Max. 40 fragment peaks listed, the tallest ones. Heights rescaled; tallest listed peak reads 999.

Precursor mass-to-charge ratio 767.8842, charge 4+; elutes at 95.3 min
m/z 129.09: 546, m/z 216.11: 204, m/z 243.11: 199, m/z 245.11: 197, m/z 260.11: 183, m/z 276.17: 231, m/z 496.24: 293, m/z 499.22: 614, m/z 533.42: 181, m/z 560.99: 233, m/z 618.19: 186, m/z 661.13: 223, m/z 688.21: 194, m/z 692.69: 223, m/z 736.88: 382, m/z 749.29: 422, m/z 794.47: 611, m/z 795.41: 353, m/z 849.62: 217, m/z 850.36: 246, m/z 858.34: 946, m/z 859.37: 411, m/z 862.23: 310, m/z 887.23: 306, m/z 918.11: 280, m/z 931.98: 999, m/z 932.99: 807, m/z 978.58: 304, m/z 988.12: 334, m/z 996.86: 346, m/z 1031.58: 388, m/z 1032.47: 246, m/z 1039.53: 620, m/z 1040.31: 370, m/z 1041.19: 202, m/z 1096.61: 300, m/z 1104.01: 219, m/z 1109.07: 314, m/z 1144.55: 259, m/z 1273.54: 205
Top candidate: LGKDFSTLESQFQDAQELLQEETRQK, very high
Modifications: none
Explained intensity: 51%
Cleavages seen: 12 of 25
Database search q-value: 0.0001
Order not shown by the fragments: L1-F5, S6-T7, S10-Q11, D14-Q16, L19-E21, E22-T23, R24-K26
Fragment matches: 129.09 [y1-H2O] | 216.11 [y3^2+] | 496.24 [b9^2+] | 560.99 [b5] | 661.13 [y5] | 749.29 [b7] | 794.47 [y13^2+] | 849.62 [y14-H2O^2+] | 858.34 [y14^2+] | 862.23 [b8] | 918.11 [y7 or y23-H2O^3+] | 931.98 [y15^2+] | 1031.58 [y8] | 1032.47 [y8 M+1] | 1039.53 [y17^2+] | 1104.01 [y18^2+] | 1144.55 [y9] | 1273.54 [y10]

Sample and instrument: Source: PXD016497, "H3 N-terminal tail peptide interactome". The sample was sourced from Xenopus laevis. Recorded for this sample: material: egg extract; extract: biotinylated H3.3 N-terminal tail peptide pull-down, streptavidin beads. Protease used: trypsin. Acquisition details: instrument Orbitrap Fusion, fragmentation HCD. Low-resolution MS/MS; allow 0.5 m/z on fragment masses.